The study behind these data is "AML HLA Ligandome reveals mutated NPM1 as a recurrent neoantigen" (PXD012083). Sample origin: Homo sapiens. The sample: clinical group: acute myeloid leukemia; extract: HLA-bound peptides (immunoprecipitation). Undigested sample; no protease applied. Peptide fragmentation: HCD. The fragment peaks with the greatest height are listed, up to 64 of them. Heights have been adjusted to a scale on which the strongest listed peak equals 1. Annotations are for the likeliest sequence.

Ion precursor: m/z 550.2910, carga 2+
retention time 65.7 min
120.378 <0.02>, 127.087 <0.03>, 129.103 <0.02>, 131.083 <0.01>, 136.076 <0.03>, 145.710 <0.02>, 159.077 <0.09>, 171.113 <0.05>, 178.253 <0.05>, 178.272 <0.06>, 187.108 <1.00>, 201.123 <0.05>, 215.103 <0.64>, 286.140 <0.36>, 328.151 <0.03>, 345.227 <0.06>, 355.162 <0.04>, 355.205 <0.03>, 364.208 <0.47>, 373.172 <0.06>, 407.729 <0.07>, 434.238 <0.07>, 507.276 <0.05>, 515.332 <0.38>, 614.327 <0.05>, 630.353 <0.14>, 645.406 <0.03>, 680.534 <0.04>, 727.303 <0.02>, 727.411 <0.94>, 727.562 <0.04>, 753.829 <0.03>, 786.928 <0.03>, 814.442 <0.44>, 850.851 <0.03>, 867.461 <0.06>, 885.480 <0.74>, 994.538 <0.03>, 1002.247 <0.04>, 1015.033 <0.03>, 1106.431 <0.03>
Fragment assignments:
m/z 131.083: AS-28 internal
m/z 159.077: AS internal
m/z 171.113: VA internal
m/z 187.108: a2
m/z 215.103: b2
m/z 286.140: b3
m/z 345.227: y3
m/z 355.162: b4-18
m/z 355.205: y7-18^2
m/z 364.208: y7^2
m/z 373.172: b4
m/z 407.729: y8^2
m/z 434.238: y9-18^2
m/z 515.332: y5
m/z 630.353: y6
m/z 727.411: y7
m/z 814.442: y8
m/z 885.480: y9
ID: DVASPDGLGRL 0.99
Modified residues: none | Chemical formula: C46H78N14O17 | Calculated mass: 1098.5669 Da | Error: +0.5 ppm | Explained intensity: 87% | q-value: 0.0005 | From protein: Zinc finger and BTB domain-containing protein 7A (ZBTB7A, O95365) | Residues the ladder does not order: D1-V2, G7-L8, G9-L11